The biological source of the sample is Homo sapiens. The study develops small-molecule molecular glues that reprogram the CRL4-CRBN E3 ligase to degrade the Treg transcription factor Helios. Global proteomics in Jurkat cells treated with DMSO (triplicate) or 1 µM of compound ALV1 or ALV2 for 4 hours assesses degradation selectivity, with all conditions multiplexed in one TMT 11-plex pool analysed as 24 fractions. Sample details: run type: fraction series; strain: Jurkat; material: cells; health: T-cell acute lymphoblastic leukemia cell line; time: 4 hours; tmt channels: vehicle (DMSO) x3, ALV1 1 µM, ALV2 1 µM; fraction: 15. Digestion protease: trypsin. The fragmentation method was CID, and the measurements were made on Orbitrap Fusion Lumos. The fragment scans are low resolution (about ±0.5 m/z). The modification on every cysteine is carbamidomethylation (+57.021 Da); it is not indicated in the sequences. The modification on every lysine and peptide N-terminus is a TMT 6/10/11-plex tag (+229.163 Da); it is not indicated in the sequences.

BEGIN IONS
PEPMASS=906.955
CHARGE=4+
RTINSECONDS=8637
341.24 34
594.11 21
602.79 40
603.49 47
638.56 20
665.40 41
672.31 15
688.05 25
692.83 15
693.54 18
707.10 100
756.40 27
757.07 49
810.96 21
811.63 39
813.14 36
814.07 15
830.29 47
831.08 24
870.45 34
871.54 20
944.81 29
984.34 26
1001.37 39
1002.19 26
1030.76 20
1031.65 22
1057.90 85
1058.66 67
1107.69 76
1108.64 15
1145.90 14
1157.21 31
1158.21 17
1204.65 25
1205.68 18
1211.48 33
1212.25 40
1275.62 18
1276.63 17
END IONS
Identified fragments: 602.79 b8 2+, 638.56 b9 2+, 707.10 b10 2+, 756.40 b11 2+ or y7-NH3, 813.14 b12 2+, 830.29 b5 or y14 2+, 870.45 y8, 871.54 y8 isotope, 944.81 y16 2+, 984.34 b15 2+, 1001.37 y17 2+, 1031.65 b16-H2O 2+, 1057.90 y18 2+, 1204.65 b8, 1205.68 b8 isotope, 1211.48 y21 2+, 1275.62 b9, 1276.63 b9 isotope
Best match: GEREEMQDAHVILNDITEECRPPSSLITR
ID confidence: fairly confident, 90%
PTMs: only the fixed ones; Molecular formula: C148[13C]4H251N44[15N]O53S2; Theoretical neutral mass: 3623.7875 Da; Bonds covered: 8 of 28; Source protein: Integrin-linked kinase-associated serine/threonine phosphatase 2C (ILKAP, Q9H0C8); Position in protein: 116-144; Protein's organism: Homo sapiens; Precursor neutral mass: 3623.791 Da; Residues the ladder does not order: G1-D8, N14-D15, I16-R21, P22-R29